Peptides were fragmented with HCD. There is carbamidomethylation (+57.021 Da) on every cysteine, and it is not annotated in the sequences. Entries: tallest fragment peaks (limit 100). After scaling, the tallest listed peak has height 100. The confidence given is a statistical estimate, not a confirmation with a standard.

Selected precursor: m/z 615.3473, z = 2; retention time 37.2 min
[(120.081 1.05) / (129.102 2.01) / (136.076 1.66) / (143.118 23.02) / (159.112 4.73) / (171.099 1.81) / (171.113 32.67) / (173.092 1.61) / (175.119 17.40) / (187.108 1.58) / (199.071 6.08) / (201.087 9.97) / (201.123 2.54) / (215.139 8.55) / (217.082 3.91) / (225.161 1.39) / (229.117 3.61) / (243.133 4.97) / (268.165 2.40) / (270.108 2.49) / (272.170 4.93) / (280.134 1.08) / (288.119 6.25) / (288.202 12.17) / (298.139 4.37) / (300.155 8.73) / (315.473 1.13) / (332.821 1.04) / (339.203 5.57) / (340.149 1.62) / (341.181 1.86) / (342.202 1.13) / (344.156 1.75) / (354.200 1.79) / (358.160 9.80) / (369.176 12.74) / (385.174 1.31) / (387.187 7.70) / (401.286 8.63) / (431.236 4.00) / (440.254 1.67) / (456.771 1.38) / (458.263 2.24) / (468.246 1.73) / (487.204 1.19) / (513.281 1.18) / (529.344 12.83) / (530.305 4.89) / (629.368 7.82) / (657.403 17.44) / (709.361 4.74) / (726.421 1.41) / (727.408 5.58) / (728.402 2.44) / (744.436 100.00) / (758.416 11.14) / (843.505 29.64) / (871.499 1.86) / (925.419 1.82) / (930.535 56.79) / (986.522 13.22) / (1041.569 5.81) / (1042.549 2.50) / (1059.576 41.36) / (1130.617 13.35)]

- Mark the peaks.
  a2 143.118
int(SV-CO) 159.112
b2 171.113
int(AE-CO) 173.092
y1 175.119
int(SV) 187.108
int(ES-H2O) 199.071
int(AE) 201.087
int(ES) 217.082
int(AES-H2O) 270.108
int(AES) 288.119
y2 288.202
b3 300.155
int(SQQ) 344.156
b4-H2O 369.176
b4 387.187
y3 401.286
y8-H2O++ 456.771
b5-H2O 468.246
y4 529.344
y5 657.403
y6-H2O 726.421
y6-NH3 727.408
y6 744.436
y7 843.505
y8 930.535
y9-H2O 1041.569
y9-NH3 1042.549
y9 1059.576
y10 1130.617

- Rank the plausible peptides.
  VAESVSQQILR, 99%

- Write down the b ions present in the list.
  b2, b3 and b4.

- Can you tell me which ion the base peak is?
  m/z 744.436 is identified as y6, representing the last 6 residues (SQQILR), charge 1+.